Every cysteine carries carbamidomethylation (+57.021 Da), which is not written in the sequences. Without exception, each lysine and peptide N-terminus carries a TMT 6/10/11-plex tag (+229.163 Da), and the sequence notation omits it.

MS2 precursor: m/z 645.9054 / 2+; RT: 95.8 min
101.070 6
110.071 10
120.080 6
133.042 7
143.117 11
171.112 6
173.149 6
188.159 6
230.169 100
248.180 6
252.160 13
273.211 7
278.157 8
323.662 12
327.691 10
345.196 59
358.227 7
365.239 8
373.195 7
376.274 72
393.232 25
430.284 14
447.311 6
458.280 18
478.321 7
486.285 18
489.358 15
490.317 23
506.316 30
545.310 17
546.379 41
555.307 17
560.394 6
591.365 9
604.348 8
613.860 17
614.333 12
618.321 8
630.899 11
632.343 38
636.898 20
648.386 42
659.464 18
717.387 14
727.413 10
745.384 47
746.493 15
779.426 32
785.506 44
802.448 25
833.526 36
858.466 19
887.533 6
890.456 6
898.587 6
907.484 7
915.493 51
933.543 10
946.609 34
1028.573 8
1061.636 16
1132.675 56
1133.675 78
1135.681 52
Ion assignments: y1 376.274, y2 489.358, y3 546.379, y4 659.464, y5 746.493, y6 833.526, y7 946.609, b1 345.196, b2 458.280, b3 545.310, b4 632.343, b6 802.448, y5-NH3²⁺ 365.239, b4-H2O 614.333, b5-H2O 727.413, a2 430.284, a4 604.348, precursor-H2O²⁺ 636.898, whole tag 230.169
Peptide call: DISSIGLK (0.99)
Elemental formula: C52[13C]8H105N11[15N]2O17 | Calculated mass: 1289.7960 Da | Precursor error: +0.2 ppm | Bond coverage: 7 of 7 | Protein match: TATA-binding protein interacting (TIP20) domain-containing protein (CAND1, A0ABI7XIP5) | Taxon: Felis catus | Neutral mass: 1289.796 Da | Order taken from the database: none
Apparently also in the isolation window: AGQCVIGLQMGTNK [z=3] - b2 358.227, b3 486.285, y2 490.317, y3 591.365, y4 648.386, b5 745.384, y5 779.426, b6 858.466, y6 907.484, b7 915.493, b8 1028.573

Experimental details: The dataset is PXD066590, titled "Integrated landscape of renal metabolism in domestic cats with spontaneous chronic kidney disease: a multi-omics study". Organism: Felis catus. Recorded for this sample: material: kidney cortex. The peptides result from digestion with trypsin. Run on Orbitrap Fusion Lumos.